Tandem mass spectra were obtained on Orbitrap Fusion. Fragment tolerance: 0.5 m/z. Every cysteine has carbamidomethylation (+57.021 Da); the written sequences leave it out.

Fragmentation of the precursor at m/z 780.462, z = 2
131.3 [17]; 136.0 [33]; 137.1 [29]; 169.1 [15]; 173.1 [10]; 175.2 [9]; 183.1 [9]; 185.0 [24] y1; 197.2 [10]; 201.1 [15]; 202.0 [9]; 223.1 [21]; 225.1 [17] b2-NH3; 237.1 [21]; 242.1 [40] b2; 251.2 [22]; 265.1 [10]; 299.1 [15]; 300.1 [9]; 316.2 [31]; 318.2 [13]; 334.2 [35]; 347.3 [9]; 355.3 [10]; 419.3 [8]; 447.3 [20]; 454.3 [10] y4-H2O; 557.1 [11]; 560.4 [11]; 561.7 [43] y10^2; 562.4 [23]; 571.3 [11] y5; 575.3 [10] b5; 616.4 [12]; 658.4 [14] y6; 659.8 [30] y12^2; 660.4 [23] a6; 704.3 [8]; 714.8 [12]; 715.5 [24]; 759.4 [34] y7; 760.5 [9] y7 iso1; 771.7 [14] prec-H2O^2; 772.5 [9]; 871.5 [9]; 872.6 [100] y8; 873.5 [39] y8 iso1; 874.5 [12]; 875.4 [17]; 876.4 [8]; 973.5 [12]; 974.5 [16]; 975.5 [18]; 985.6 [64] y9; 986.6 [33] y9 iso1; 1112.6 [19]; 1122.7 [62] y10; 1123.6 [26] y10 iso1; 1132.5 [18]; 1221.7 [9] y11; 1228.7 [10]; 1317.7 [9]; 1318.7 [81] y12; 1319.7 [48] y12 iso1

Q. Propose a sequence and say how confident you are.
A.
1. IQPVHILTSVSSLR(+10) 0.99